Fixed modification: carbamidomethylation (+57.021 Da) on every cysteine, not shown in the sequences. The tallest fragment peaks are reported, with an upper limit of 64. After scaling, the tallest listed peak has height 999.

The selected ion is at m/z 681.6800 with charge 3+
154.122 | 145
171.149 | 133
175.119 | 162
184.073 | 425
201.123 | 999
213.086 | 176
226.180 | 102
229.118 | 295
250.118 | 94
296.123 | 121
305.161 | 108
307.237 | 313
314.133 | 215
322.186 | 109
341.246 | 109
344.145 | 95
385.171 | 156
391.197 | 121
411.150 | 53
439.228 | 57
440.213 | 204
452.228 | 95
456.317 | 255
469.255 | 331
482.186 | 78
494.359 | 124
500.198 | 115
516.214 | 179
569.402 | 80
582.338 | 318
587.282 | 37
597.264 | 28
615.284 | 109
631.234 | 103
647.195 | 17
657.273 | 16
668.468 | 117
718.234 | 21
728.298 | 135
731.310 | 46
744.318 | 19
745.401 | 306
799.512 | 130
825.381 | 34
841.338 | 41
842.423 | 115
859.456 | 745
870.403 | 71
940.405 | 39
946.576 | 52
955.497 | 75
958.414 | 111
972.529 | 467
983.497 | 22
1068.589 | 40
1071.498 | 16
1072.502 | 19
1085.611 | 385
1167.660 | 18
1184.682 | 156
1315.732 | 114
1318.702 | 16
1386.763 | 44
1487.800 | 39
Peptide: DLDPDTAMVLINYIFFR
P(correct): 99%
Monoisotopic mass: 2042.0183 Da
Precursor error: -0.1 ppm
Intensity explained: 59%
Source protein: Alpha-1-antitrypsin homolog (LOC106608112, A0A1S3SAE4)
Protein positions: 207-223
Organism: Salmo salar
Observed mass: 2042.018 Da
Fragment matches:
* 175.119 = y1
* 201.123 = a2
* 213.086 = internal DP
* 229.118 = b2
* 296.123 = internal PDT-18
* 305.161 = y2-17
* 314.133 = internal PDT
* 322.186 = y2
* 344.145 = b3
* 385.171 = internal PDTA
* 391.197 = internal INY
* 452.228 = y3-17
* 469.255 = y3
* 516.214 = internal PDTAM
* 582.338 = y4
* 615.284 = internal PDTAMV
* 657.273 = b6
* 745.401 = y5
* 841.338 = b8-18
* 842.423 = y6-17
* 940.405 = b9-18
* 955.497 = y7-17
* 958.414 = b9
* 972.529 = y7
* 1068.589 = y8-17
* 1071.498 = b10
* 1072.502 = b10+i
* 1085.611 = y8
* 1167.660 = y9-17
* 1184.682 = y9
* 1315.732 = y10
* 1386.763 = y11
* 1487.800 = y12

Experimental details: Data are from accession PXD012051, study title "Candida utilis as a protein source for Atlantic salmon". The biological source of the sample is Salmo salar. Recorded for this sample: material: blood plasma. Protein digestion was performed with trypsin. The mass spectrometer used for acquisition was Q Exactive.